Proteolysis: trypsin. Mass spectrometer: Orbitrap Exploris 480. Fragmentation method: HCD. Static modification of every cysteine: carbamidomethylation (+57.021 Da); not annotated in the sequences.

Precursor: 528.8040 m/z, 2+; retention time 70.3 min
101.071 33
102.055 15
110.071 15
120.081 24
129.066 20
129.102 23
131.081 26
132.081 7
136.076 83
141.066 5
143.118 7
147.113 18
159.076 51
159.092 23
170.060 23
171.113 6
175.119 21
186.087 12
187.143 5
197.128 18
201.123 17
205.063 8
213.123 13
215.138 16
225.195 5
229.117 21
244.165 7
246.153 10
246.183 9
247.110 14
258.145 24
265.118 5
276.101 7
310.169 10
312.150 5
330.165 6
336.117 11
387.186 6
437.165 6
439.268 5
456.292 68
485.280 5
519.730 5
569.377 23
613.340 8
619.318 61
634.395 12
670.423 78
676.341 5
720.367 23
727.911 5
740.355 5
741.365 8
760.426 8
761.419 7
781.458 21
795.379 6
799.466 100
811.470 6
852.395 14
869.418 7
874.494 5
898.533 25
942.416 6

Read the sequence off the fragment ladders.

A precursor at m/z 528.8040 with charge 2+ means a neutral mass of 1055.593 Da.

y ladder as read from the C-terminus, with water plus a proton (19.018) as the base:
y1 175.119: +156.101 = R
y2 246.153: +71.034 = A
y4 456.292: +210.139 = possibly L/I + P (order not shown)
y5 569.377: +113.085 = L/I
y6 670.423: +101.046 = T
y7 799.466: +129.043 = E
y8 898.533: +99.067 = V
Mass difference, last y ion to MH+: 158.07 = possibly A + S, or G + T (order not shown)

b series, read from the N-terminus, starting from a proton (1.007):
b2 159.076: +158.069 = possibly A + S, or G + T (order not shown)
b3 258.145: +99.069 = V
b4 387.186: +129.041 = E

So far the sequence reads <158.069>VETL<210.139>AR, with masses in place of the unread parts. Any L could be I.

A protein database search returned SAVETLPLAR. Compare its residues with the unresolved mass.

158.069: SA, 158.069 by calculation
210.139: PL, 210.137 by calculation
Peptide mass: 1055.598 Da (calculated).

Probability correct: 99%
Ions assigned:
175.119  y1
246.153  y2
456.292  y4
569.377  y5
670.423  y6
799.466  y7
898.533  y8
159.076  b2
258.145  b3
387.186  b4
439.268  y4-17
781.458  y7-18
141.066  b2-18
131.081  a2
143.118  int(AV-28)
171.113  int(AV)
187.143  int(TL-28)
197.128  int(TL-18)
201.123  int(VE-28)
215.138  int(TL)
229.117  int(VE)
330.165  int(VET)
102.055  imm E
Another precursor seems to contribute: DGYTPFEAR (2+, m/z 528.24): b3 336.117, b4 437.165, y5 619.318, y6 720.367